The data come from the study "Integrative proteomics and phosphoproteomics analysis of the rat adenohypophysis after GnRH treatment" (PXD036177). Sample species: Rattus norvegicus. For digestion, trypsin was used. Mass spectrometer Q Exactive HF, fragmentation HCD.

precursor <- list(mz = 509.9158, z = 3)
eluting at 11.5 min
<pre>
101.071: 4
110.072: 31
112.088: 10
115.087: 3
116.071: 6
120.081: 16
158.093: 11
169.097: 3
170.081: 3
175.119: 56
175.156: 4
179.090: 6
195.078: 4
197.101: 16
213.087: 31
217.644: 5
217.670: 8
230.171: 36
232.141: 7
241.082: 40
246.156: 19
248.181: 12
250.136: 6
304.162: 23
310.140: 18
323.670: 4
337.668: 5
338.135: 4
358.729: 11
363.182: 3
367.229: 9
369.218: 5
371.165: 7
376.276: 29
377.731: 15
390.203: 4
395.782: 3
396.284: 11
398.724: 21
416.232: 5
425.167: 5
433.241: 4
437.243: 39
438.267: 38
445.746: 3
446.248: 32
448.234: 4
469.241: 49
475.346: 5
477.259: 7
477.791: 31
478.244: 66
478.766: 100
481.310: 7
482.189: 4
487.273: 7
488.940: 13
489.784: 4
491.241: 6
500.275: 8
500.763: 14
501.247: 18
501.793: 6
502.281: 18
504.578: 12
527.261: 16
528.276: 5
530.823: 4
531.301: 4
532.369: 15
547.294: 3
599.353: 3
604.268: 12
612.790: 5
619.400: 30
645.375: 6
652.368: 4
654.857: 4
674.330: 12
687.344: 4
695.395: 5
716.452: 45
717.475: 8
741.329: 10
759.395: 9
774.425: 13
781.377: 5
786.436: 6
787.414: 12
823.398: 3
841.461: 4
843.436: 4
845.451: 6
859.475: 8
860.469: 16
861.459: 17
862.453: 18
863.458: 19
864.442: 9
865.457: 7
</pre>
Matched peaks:
y1+ 175.119
cleaved tag 230.171
imm(H) 110.072
y2+ 304.162
y8++ 501.247
imm(F) 120.081
b2+ 527.261
y5+ 604.268
b3+ 674.330
b4+ 787.414
y1-NH3+ 158.093
y6+ 741.329
imm(R-NH3) 112.088
y6++ 371.165
b3++ 337.668
b8++ 612.790
b1+ 390.203
Top candidate: (tmt)-C(cam)HFIHNADER
Chance of being right: 99%
Modified residues: a TMT 6/10/11-plex tag on the N-terminus and carbamidomethylation on C1
Calculated monoisotopic mass: 1526.7251 Da
Explained intensity: 21%
Backbone bonds with an ion: 7 of 9
Protein match: mRNA decay activator protein ZFP36 (Zfp36l2, D3ZHK9)
Precursor neutral mass: 1526.726 Da
Stretches of unproven order: N6-D8